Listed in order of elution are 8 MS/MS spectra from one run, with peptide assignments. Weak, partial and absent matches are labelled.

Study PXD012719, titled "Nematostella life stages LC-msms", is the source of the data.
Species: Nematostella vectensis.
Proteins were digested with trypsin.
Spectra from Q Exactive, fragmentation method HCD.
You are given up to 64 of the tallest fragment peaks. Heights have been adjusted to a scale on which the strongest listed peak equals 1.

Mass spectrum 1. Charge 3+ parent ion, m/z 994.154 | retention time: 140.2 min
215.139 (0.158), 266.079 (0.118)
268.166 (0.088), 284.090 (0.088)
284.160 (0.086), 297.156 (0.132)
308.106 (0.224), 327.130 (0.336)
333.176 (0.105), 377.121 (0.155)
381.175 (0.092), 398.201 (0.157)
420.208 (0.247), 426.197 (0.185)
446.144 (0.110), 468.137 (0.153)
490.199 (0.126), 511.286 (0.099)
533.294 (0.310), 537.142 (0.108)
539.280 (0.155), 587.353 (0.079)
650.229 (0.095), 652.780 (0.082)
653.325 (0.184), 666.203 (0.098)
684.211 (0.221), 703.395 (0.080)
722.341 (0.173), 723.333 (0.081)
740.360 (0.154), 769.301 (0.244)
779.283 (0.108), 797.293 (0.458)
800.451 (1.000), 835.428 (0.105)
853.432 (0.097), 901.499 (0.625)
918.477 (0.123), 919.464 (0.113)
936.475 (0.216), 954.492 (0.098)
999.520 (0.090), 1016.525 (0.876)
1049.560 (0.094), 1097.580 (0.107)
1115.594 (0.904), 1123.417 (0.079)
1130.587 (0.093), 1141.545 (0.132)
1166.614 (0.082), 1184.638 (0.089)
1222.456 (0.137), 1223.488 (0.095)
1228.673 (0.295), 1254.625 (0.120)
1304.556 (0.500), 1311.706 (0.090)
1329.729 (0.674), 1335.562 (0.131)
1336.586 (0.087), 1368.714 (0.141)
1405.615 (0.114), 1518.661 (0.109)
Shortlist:
  FC[Carbamidomethyl]C[Carbamidomethyl]SELPNDVLNSITIVDTPGILSGEK as its M+2 isotope [probable]
  FC[Carbamidomethyl]C[Carbamidomethyl]SELPNDVLN[Deamidated]SITIVDTPGILSGEK as its M+1 isotope [outside chance]
The extra dalton could be deamidation or an isotope peak.
Mods: carbamidomethylation on C2 and carbamidomethylation on C3
Calculated monoisotopic mass: 2977.4413 Da
Protein: Uncharacterized protein (NEMVEDRAFT_v1g158412, A7RGP8)
Assignments under the best match:
* 215.14 = IT internal
* 268.17 = PGI internal
* 308.11 = b2
* 327.13 = PND internal
* 333.18 = y3
* 420.21 = y4
* 426.20 = PNDV internal
* 468.14 = b3
* 490.20 = C[Carbamidomethyl]SEL internal
* 533.29 = y5
* 537.14 = C[Carbamidomethyl]C[Carbamidomethyl]SE internal
* 539.28 = PNDVL internal
* 653.33 = PNDVLN internal
* 666.20 = b5-H2O
* 684.21 = b5
* 703.40 = y7
* 769.30 = a6
* 779.28 = b6-H2O
* 797.29 = b6
* 800.45 = y8
* 901.50 = y9
* 1016.53 = y10
* 1097.58 = y11-H2O
* 1115.59 = y11
* 1123.42 = b9
* 1228.67 = y12
* 1311.71 = y13-H2O
* 1329.73 = y13
* 1335.56 = b11

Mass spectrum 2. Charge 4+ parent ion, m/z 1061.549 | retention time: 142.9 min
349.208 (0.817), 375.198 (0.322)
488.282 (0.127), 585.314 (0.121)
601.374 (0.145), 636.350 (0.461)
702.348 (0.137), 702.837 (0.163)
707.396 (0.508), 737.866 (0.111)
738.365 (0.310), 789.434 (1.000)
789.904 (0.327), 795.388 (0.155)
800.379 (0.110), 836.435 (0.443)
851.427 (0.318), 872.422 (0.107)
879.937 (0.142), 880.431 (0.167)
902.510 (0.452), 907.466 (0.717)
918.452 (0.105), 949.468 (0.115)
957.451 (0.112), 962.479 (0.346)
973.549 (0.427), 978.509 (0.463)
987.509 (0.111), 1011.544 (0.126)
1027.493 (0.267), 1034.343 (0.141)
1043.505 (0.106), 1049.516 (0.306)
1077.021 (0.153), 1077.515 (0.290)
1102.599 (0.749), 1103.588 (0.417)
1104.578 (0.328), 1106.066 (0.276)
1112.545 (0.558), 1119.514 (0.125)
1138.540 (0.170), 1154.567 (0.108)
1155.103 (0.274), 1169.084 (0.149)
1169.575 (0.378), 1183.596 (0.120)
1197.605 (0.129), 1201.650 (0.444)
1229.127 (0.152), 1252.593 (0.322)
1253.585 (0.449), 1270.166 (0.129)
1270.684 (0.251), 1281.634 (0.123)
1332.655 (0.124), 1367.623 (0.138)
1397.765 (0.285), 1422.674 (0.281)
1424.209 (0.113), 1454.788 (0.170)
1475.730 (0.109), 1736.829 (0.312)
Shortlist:
  MLEHFMKPIEPIKDC[Carbamidomethyl]NIIVFNGC[Carbamidomethyl]GPVVEALGMLLAER as its M+2 isotope [uncertain]
  MLEHFMKPIEPIKDC[Carbamidomethyl]N[Deamidated]IIVFNGC[Carbamidomethyl]GPVVEALGMLLAER as its M+1 isotope [outside chance]
  MLEHFMKPIEPIKDC[Carbamidomethyl]NIIVFN[Deamidated]GC[Carbamidomethyl]GPVVEALGMLLAER as its M+1 isotope [outside chance]
The extra dalton could be deamidation or an isotope peak.
Protein: Aminotransferase class I/classII large domain-containing protein (NEMVEDRAFT_v1g242756, A7S4A4)
Assignments under the best match:
* 375.20 = y3
* 488.28 = y4
* 601.37 = y5
* 789.43 = y7
* 836.44 = y16^2+
* 902.51 = y8
* 973.55 = y9
* 1102.60 = y10
* 1155.10 = b19^2+
* 1201.65 = y11
* 1397.77 = y13
* 1422.67 = b24^2+
* 1454.79 = y14

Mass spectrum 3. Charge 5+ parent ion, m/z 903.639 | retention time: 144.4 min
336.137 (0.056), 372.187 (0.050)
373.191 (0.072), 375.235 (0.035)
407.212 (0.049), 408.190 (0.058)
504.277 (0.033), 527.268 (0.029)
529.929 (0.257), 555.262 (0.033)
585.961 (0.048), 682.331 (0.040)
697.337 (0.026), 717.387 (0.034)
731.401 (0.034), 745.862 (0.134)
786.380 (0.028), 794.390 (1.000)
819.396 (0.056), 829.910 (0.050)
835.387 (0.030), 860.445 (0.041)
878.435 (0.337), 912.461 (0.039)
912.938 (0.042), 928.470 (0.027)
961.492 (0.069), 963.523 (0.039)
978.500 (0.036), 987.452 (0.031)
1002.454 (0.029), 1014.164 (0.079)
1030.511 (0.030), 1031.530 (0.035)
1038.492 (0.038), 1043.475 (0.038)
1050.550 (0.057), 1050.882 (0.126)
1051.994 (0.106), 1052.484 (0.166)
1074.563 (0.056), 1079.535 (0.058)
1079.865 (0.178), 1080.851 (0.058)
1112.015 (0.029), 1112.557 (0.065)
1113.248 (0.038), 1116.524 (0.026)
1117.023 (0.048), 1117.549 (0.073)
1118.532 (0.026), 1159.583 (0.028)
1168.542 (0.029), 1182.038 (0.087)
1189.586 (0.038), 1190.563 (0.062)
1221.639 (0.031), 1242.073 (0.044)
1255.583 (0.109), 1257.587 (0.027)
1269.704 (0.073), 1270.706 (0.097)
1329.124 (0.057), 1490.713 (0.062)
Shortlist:
  MFGVTMDGNSVLC[Carbamidomethyl]HIHGFVPYFFVPAPPGFQEIHC[Carbamidomethyl]SLFR as its M+3 isotope [probable]
Mods: carbamidomethylation on C13 and carbamidomethylation on C35
Calculated monoisotopic mass: 4510.1312 Da
Protein: DNA polymerase (NEMVEDRAFT_v1g233970, A7RH52)
Assignments:
* 336.14 = b3
* 373.19 = VLC[Carbamidomethyl] internal
* 408.19 = PYF internal
* 529.93 = y13^3+
* 555.26 = PYFF internal
* 585.96 = y15^3+
* 682.33 = y5
* 697.34 = y11^2+
* 745.86 = y12^2+
* 794.39 = y13^2+
* 819.40 = y6
* 829.91 = y14^2+
* 878.44 = y15^2+
* 1002.45 = b18^2+
* 1043.48 = b19-NH3^2+
* 1051.99 = b19^2+
* 1182.04 = b21^2+
* 1189.59 = y9
* 1255.58 = b22^2+
* 1329.12 = b23^2+
* 1490.71 = y12

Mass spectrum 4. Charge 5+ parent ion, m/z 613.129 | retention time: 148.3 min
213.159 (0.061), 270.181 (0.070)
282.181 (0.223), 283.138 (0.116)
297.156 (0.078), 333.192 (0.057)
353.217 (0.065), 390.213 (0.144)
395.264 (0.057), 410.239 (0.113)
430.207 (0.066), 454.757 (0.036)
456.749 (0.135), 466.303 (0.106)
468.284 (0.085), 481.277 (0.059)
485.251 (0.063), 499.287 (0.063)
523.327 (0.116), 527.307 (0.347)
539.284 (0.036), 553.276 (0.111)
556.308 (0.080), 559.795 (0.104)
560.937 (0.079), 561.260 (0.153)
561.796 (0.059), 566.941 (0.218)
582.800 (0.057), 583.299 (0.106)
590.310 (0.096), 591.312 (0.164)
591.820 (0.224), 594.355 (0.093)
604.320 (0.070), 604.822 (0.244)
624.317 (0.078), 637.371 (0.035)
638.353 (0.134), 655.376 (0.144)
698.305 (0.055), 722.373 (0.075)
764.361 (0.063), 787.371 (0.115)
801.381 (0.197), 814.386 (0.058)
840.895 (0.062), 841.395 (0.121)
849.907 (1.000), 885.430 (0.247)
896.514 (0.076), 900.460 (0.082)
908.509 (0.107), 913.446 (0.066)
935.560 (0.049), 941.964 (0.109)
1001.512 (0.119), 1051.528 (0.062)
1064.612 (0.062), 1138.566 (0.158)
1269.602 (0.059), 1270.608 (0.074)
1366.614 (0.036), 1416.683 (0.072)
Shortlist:
  GVLTANVLGAPALLAPGQFMHTLYAYGWK as its M+2 isotope [secure]
Mods: none
Calculated monoisotopic mass: 3058.6103 Da
Assignments:
* 213.16 = VL internal
* 270.18 = b3
* 282.18 = PAL internal
* 283.14 = PGQ internal
* 297.16 = GAPA internal
* 333.19 = y2
* 353.22 = b4-H2O
* 390.21 = y3
* 395.26 = PALL internal
* 430.21 = PGQF internal
* 466.30 = PALLA internal
* 539.28 = b6-NH3
* 553.28 = y4
* 556.31 = b6
* 566.94 = y14^3+
* 624.32 = y5
* 637.37 = b7-H2O
* 638.35 = b7-NH3
* 655.38 = b7
* 698.31 = PGQFMH internal
* 764.36 = y12-NH3^2+
* 787.37 = y6
* 801.38 = y13^2+
* 840.90 = y14-H2O^2+
* 841.40 = y14-NH3^2+
* 849.91 = y14^2+
* 885.43 = y15^2+
* 896.51 = b10
* 900.46 = y7
* 941.96 = y16^2+
* 1001.51 = y8
* 1064.61 = b12
* 1138.57 = y9
* 1269.60 = y10
* 1270.61 = y10 isotope
* 1416.68 = y11

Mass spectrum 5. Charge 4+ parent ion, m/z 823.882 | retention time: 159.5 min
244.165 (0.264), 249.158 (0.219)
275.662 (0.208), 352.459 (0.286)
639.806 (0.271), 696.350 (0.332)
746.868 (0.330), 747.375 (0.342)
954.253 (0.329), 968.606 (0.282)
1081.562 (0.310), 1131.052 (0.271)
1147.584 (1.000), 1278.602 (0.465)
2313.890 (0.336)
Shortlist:
  DINPDVEFEAYNYDITLMENFNHFLAR as its M+2 isotope [uncertain]
  DIN[Deamidated]PDVEFEAYNYDITLMENFNHFLAR as its M+1 isotope [outside chance]
  DINPDVEFEAYN[Deamidated]YDITLMENFNHFLAR as its M+1 isotope [outside chance]
The extra dalton could be deamidation or an isotope peak.
Assignments under the best match:
* 639.81 = y10^2+
* 696.35 = y11^2+
* 746.87 = y12^2+
* 747.38 = y12^2+ isotope
* 1147.58 = y9
* 1278.60 = y10

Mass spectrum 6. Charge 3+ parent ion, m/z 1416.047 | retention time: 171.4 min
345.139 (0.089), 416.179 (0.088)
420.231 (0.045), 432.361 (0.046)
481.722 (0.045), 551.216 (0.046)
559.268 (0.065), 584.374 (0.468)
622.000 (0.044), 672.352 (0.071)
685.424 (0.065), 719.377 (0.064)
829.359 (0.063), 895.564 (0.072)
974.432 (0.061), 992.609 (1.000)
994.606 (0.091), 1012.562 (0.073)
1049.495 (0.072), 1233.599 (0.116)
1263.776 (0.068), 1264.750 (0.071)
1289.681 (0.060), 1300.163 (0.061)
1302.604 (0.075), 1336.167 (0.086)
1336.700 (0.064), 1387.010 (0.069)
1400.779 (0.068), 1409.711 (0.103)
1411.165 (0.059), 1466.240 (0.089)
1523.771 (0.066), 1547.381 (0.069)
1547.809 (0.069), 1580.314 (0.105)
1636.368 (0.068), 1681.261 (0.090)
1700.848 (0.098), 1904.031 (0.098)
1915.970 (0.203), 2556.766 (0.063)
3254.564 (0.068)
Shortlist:
  TENAPFWQLLNIFAFGTYTDYKDN[Deamidated]MGTLPPLTPVQIK as its M+1 isotope [probable]
Mods: deamidation on N24
Calculated monoisotopic mass: 4244.1180 Da
Protein: PCI domain-containing protein (NEMVEDRAFT_v1g244366, A7SCT7)
Assignments:
* 345.14 = b3
* 416.18 = b4
* 559.27 = PFWQ internal
* 584.37 = y5
* 672.35 = PFWQL internal
* 685.42 = y6
* 829.36 = b7-NH3
* 895.56 = y8
* 974.43 = b8
* 992.61 = y9
* 1263.78 = y12
* 1302.60 = b22-NH3^2+
* 1336.17 = y24^2+
* 1409.71 = y25^2+
* 1466.24 = y26^2+
* 1636.37 = y29^2+

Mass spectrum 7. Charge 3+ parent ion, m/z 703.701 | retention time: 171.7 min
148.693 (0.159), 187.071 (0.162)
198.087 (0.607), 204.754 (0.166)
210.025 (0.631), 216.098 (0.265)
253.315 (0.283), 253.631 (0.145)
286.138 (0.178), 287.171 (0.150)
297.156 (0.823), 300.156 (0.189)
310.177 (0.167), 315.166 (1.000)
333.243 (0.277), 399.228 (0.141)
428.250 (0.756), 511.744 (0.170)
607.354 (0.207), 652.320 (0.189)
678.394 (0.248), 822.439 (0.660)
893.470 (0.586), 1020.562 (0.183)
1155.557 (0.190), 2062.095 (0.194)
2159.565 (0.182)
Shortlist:
  [Carbamyl]-ATVLLADINDFAAVNEVYK [uncertain]
Assignments:
* 187.07 = AD internal
* 198.09 = b2-H2O
* 216.10 = b2
* 287.17 = a3
* 297.16 = b3-H2O
* 300.16 = LAD internal
* 310.18 = y2
* 315.17 = b3
* 428.25 = b4
* 822.44 = y7
* 893.47 = y8
* 1155.56 = y10

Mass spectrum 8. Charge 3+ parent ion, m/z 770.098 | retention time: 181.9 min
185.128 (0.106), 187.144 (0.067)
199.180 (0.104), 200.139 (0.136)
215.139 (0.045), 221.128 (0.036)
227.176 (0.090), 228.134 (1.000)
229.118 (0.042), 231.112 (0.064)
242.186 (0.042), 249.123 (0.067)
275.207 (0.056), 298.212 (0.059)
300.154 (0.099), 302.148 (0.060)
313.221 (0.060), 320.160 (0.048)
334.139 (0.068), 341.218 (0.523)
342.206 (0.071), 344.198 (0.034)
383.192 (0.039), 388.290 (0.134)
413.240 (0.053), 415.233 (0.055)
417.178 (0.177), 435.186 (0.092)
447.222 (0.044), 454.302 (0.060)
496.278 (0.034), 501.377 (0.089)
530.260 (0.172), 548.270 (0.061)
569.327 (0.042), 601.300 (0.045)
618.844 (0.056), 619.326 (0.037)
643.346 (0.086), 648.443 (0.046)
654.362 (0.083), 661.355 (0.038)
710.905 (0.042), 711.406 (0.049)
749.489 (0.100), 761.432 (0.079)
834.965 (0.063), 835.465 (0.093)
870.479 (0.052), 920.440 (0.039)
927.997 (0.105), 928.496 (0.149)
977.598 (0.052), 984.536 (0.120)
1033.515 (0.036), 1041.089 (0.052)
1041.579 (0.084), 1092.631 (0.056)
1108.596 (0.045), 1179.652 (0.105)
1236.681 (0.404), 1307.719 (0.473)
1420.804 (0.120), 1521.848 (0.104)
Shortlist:
  [Carbamyl]-AILLDAFTIAGSDEVTFILKK [probable]
Mods: carbamylation on the N-terminus
Calculated monoisotopic mass: 2307.2726 Da
Protein: Vitellogenin (NEMVEDRAFT_v1g205229, A7S177)
Assignments:
* 185.13 = IA internal
* 187.14 = TI-CO internal
* 199.18 = IL-CO internal
* 200.14 = a2
* 215.14 = TI internal
* 221.13 = FT-CO internal
* 227.18 = IL internal
* 228.13 = b2
* 229.12 = LD internal
* 231.11 = FT-H2O internal
* 242.19 = LK internal
* 249.12 = FT internal
* 275.21 = y2
* 300.15 = LDA internal
* 302.15 = AFT-H2O internal
* 313.22 = a3
* 320.16 = AFT internal
* 334.14 = DAF internal
* 341.22 = b3
* 388.29 = y3
* 413.24 = LLDA internal
* 435.19 = DAFT internal
* 447.22 = LDAF internal
* 454.30 = b4
* 501.38 = y4
* 569.33 = b5
* 618.84 = y11^2+
* 648.44 = y5
* 654.36 = y12^2+
* 710.91 = y13^2+
* 711.41 = y13^2+ isotope
* 749.49 = y6
* 761.43 = y14^2+
* 834.97 = y15^2+
* 835.47 = y15^2+ isotope
* 870.48 = y16^2+
* 928.00 = y17^2+
* 928.50 = y17^2+ isotope
* 977.60 = y8
* 984.54 = y18^2+
* 1041.09 = y19^2+
* 1092.63 = y9
* 1179.65 = y10
* 1236.68 = y11
* 1307.72 = y12
* 1420.80 = y13
* 1521.85 = y14